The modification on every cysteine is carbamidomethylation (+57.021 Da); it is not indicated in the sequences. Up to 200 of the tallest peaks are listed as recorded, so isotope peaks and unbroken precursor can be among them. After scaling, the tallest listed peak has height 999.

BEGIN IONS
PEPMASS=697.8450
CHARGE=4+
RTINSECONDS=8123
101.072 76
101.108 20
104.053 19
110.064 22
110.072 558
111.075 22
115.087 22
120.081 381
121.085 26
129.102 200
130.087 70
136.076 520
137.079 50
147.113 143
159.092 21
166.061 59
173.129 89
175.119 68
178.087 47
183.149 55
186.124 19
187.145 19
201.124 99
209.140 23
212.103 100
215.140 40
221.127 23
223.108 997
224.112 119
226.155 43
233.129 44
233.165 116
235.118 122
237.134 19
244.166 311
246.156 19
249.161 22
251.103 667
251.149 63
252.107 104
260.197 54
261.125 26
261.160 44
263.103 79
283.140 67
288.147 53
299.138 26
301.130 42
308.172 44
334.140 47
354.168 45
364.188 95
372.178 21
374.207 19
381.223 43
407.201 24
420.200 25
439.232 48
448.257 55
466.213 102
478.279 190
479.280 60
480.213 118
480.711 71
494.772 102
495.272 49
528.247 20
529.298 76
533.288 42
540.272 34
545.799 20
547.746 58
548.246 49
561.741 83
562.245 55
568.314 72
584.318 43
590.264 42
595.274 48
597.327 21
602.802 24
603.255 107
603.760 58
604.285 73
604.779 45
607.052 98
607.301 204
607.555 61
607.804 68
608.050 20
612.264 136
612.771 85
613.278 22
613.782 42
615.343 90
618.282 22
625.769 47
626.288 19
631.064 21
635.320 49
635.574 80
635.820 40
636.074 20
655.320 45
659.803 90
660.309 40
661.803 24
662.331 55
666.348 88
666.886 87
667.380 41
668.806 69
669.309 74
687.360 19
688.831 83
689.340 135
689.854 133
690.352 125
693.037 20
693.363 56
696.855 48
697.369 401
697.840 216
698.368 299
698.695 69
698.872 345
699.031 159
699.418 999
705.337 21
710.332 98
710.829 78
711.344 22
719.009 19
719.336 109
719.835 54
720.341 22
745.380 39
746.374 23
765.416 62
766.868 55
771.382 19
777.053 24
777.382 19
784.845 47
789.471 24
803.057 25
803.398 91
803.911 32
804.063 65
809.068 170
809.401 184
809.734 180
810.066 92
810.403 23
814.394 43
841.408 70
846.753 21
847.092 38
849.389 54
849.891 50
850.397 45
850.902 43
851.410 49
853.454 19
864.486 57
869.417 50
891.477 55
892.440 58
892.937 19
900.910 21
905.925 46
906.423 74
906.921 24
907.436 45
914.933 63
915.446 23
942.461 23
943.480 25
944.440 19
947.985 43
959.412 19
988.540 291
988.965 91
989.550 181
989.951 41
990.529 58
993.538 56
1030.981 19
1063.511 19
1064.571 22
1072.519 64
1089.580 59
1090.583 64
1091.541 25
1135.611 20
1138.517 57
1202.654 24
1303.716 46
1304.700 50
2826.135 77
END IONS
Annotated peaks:
* 147.113 = y1
* 244.166 = y2
* 381.223 = y3
* 478.279 = y4
* 615.343 = y5
* 308.172 = y5^2
* 891.477 = y7
* 988.540 = y8
* 494.772 = y8^2
* 1089.580 = y9
* 1202.654 = y10
* 1303.716 = y11
* 809.068 = y20^3
* 607.052 = y20^4
* 846.753 = y21^3
* 635.320 = y21^4
* 251.103 = b2
* 364.188 = b3
* 661.803 = b11^2
* 1030.981 = b17^2
* 803.398 = b20^3
* 129.102 = y1-H2O
* 130.087 = y1-NH3
* 226.155 = y2-H2O
* 1063.511 = y17-NH3^2
* 784.845 = b13-H2O^2
* 223.108 = a2
* 187.145 = int(TL-CO)
* 212.103 = int(PN)
* 215.140 = int(TL)
* 233.129 = int(PY-CO)
* 235.118 = int(HP)
* 251.149 = int(HL)
* 261.125 = int(PY)
* 283.140 = int(PNA)
* 301.130 = int(HY)
* 372.178 = int(HPH)
* 374.207 = int(YLP)
* 420.200 = int(PNAH)
* 533.288 = int(PNAHL)
* 662.331 = int(PNAHLE)
* 745.380 = int(PYIHPH)
* 101.108 = imm. K
* 110.072 = imm. H
* 136.076 = imm. Y
* 111.075 = imm. H 13C
* 137.079 = imm. Y 13C
* 224.112 = a2 13C
* 252.107 = b2 13C
* 479.280 = y4 13C
* 495.272 = y8^2 13C
* 607.301 = y20^4 13C
* 607.555 = y20^4 13C2
* 607.804 = y20^4 13C3
* 635.574 = y21^4 13C
* 635.820 = y21^4 13C2
* 636.074 = y21^4 13C3
* 809.401 = y20^3 13C
* 809.734 = y20^3 13C2
* 810.066 = y20^3 13C3
* 847.092 = y21^3 13C
* 989.550 = y8 13C
* 1090.583 = y9 13C
Best hit: SYLPNAHLECHYTLTPYIHPHPK
Assignment confidence: high
Modifications: only the fixed ones; Theoretical neutral mass: 2787.3591 Da; Source protein: Tax1-binding protein 1 (TAX1BP1, Q86VP1); Protein positions: 25-47; Organism: Homo sapiens

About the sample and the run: Species sampled: Homo sapiens. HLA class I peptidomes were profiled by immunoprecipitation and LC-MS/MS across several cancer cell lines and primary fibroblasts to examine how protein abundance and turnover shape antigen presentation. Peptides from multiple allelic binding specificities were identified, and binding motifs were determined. Conditions of this sample: material: cells; extract: HLA class I bound peptides (immunoprecipitation); fraction: SCX fraction 3. These are HCD spectra.